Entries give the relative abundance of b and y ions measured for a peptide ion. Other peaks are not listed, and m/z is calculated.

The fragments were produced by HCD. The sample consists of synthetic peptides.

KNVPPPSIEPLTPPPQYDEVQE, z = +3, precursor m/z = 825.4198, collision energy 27
148.060	75	y1
276.119	100	y2
342.214	44	b3
375.187	13	y3
530.295	26	b10++
637.361	68	b12++
833.488	20	b8
962.531	71	b9
1050.536	34	b19++
1100.070	15	b20++
1104.484	19	y9
1164.099	13	b21++
1201.537	72	y10
1273.715	71	b12

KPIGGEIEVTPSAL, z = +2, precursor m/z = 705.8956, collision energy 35
132.102	16	y1
203.139	23	y2
226.155	4	b2
290.171	14	y3
339.239	11	b3
387.224	100	y4
396.261	3	b4
412.729	5	b8++
453.282	3	b5
462.263	3	b9++
488.271	12	y5
512.787	14	b10++
561.314	4	b11++
582.325	14	b6
695.409	19	b7
824.451	47	b8
923.520	52	b9
1024.567	76	b10
1208.652	4	b12
1279.689	2	b13

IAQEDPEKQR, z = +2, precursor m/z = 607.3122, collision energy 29
175.119	9	y1
185.128	18	b2
303.178	7	y2
313.187	18	b3
329.188	8	y5++
386.701	2	y6++
431.272	10	y3
442.230	11	b4
451.222	2	y7++
515.252	62	y8++
550.770	100	y9++
557.257	21	b5
560.315	2	y4
657.368	96	y5
772.395	32	y6
783.352	2	b7
901.437	43	y7
1029.496	24	y8
1100.533	10	y9

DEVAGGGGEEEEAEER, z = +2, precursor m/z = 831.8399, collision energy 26
175.119	6	y1
245.077	85	b2
304.162	11	y2
344.145	78	b3
415.182	29	b4
433.204	10	y3
472.204	10	b5
504.241	13	y4
529.225	8	b6
586.247	6	b7
596.242	3	y11++
624.752	16	y12++
633.284	12	y5
643.268	4	b8
660.271	58	y13++
709.805	35	y14++
762.326	15	y6
772.311	5	b9
891.369	22	y7
901.353	3	b10
1020.412	10	y8
1030.396	1	b11
1077.433	21	y9
1134.455	33	y10
1159.439	3	b12
1191.476	37	y11
1230.476	5	b13
1248.497	100	y12
1319.535	52	y13
1418.603	4	y14

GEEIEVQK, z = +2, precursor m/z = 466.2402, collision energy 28
147.113	24	y1
187.071	80	b2
275.171	22	y2
308.687	2	y5++
316.114	26	b3
373.208	3	y6++
374.240	22	y3
429.198	4	b4
503.282	61	y4
558.241	2	b5
616.366	57	y5
745.409	100	y6

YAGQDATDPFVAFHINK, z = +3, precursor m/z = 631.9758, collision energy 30
131.081	8	y2++
147.113	50	y1
235.108	100	b2
261.156	41	y2
292.129	19	b3
365.206	7	y6++
374.240	26	y3
414.740	11	y7++
420.188	11	b4
511.299	44	y4
536.801	81	y9++
594.314	25	y10++
644.838	10	y11++
658.367	47	y5
680.356	21	y12++
729.404	90	y6
737.870	27	y13++
817.386	9	b15++
822.326	32	b8
828.473	60	y7
830.410	20	y15++
865.928	10	y16++
919.379	9	b9
975.541	14	y8
1072.594	75	y9
1187.621	23	y10
1288.668	15	y11

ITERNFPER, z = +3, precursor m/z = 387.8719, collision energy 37
175.119	100	y1
201.111	3	y3++
215.139	3	b2
304.162	11	y2
401.214	64	y3
409.717	18	y6++
474.238	18	y7++
500.283	4	b4
524.762	56	y8++
548.283	22	y4
614.326	4	b5
662.326	28	y5

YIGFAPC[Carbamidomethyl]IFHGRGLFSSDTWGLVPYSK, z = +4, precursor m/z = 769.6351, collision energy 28
147.113	5	y1
234.145	17	y2
277.155	33	b2
334.176	7	b3
397.208	7	y3
481.245	2	b4
494.261	100	y4
593.329	18	y5
706.413	7	y6
718.697	2	y19+++
763.435	37	y7
842.086	55	y22+++
865.765	18	y23+++
914.788	3	y24+++
922.449	5	b8
933.795	43	y25+++
935.478	14	y17++
949.514	12	y8
971.490	7	y26+++
1004.008	6	y18++
1050.562	8	y9
1064.010	7	b19++
1077.542	13	y19++
1134.084	5	y20++
1214.099	4	y21++
1262.626	25	y22++
1298.144	2	y23++